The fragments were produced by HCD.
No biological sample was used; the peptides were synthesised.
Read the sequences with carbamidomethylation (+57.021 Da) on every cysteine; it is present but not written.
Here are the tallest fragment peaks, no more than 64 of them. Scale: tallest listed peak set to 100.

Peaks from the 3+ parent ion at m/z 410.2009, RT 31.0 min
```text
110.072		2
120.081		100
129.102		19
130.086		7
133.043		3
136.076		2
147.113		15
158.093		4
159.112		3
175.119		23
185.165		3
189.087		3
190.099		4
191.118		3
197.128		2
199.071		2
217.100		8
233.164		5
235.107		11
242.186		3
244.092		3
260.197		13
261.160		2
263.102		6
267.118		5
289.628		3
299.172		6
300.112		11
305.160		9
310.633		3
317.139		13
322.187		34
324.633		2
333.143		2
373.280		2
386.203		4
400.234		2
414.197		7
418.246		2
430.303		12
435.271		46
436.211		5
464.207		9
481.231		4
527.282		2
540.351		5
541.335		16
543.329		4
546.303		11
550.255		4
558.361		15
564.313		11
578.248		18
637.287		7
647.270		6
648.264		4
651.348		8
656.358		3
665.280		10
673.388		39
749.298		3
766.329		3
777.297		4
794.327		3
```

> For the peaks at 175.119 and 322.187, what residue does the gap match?
Taking the difference yields 147.068, in agreement with phenylalanine (F), residue mass 147.068.

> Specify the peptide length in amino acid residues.
9 residues long.

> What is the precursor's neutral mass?
1227.581 Da, obtained as 3 × (m/z − 1.00728).

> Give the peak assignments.
175.12 is y(1) +R, 322.19 is y(2) +F, 435.27 is y(3) +L, 564.31 is y(4) +E, 651.35 is y(5) +S, 317.14 is b(2) +CR, 464.21 is b(3) +F, 578.25 is b(4) +N, 289.63 is b(4)^2, 665.28 is b(5) +S, 333.14 is b(5)^2, 794.33 is b(6) +E, 158.09 is y(1)-NH3, 305.16 is y(2)-NH3, 418.25 is y(3)-NH3, 546.30 is y(4)-H2O, 300.11 is b(2)-NH3, 647.27 is b(5)-H2O, 324.63 is b(5)-NH3^2, 777.30 is b(6)-NH3, 133.04 is a(1), 436.21 is a(3), 550.26 is a(4), 637.29 is a(5), 766.33 is a(6), 233.16 is int LF-CO, 261.16 is int LF, 120.08 is imm F

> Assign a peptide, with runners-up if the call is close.
CRFNSELFR
Confidence: very strong, 99%

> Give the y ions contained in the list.
y1, y2, y3, y4 and y5.

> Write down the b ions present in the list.
b2, b3, b4, b5 and b6.

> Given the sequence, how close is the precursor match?
Calculated m/z: 410.2012; error: -0.8 ppm.

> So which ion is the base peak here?
You are looking at imm F at m/z 120.081, which corresponds to the immonium ion of phenylalanine.